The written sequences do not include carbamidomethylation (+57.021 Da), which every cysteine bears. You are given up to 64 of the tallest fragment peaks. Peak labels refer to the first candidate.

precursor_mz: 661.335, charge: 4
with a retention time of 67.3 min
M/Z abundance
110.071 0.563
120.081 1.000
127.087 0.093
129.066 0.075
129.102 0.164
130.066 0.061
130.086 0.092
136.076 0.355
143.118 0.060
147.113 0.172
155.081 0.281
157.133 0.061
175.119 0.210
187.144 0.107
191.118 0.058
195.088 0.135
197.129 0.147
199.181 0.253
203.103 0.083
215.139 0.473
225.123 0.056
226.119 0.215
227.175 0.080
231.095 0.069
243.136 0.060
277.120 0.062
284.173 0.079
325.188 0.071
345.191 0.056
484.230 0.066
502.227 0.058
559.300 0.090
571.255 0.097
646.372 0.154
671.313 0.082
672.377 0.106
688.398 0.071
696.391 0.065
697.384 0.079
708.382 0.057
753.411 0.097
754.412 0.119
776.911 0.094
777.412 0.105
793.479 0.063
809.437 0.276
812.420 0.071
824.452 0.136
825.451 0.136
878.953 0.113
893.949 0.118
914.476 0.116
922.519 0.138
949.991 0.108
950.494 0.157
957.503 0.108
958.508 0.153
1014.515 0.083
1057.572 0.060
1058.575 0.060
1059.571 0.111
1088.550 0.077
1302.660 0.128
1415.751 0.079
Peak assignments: 175.119 -> y1, 646.372 -> y5, 809.437 -> y6, 922.519 -> y7, 1059.571 -> y8, 1302.660 -> y10, 1415.751 -> y11, 708.382 -> y11++, 776.911 -> y12++, 878.953 -> y14++, 914.476 -> y15++, 949.991 -> y16++, 1014.515 -> y17++, 243.136 -> b2, 225.123 -> b2-H2O, 215.139 -> a2, 127.087 -> int. PG-CO, 129.066 -> int. GA, 155.081 -> int. PG, 199.181 -> int. II-CO, 226.119 -> int. PGA, 227.175 -> int. II, 277.120 -> int. FE, 502.227 -> int. PGAFE, 110.071 -> imm H, 120.081 -> imm F, 136.076 -> imm Y, 777.412 -> y12++ 13C, 950.494 -> y16++ 13C
Possible sequences: {"ELPGAFEAAGFHLNEHLYNMIIR": "99%"}
Mods: none; Molecular formula: C121H180N32O33S; Monoisotopic mass: 2641.3111 Da; Share of listed intensity explained: 63%; Cleavages seen: 13 of 22; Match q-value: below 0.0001; Protein match: Calpain small subunit 1 (CAPNS1, P06813); Position in protein: 191-213; Stretches of unproven order: E1-L2, P3-F6, G10-F11, N14-E15, N19-I22
Apparently also in the isolation window: IPNIYAIGDVVAGPMLAHK [z=3] - 147.113 -> y1, 284.173 -> y2, 325.188 -> b3, 672.377 -> b6, 696.391 -> y6, 753.411 -> y7, 824.452 -> y8, 957.503 -> b9

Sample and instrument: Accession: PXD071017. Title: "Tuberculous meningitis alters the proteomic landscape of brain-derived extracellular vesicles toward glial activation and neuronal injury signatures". The sample derives from Oryctolagus cuniculus. Conditions of this sample: material: brain-derived extracellular vesicles. The protease used was trypsin. The mass spectrometer was Orbitrap Exploris 240.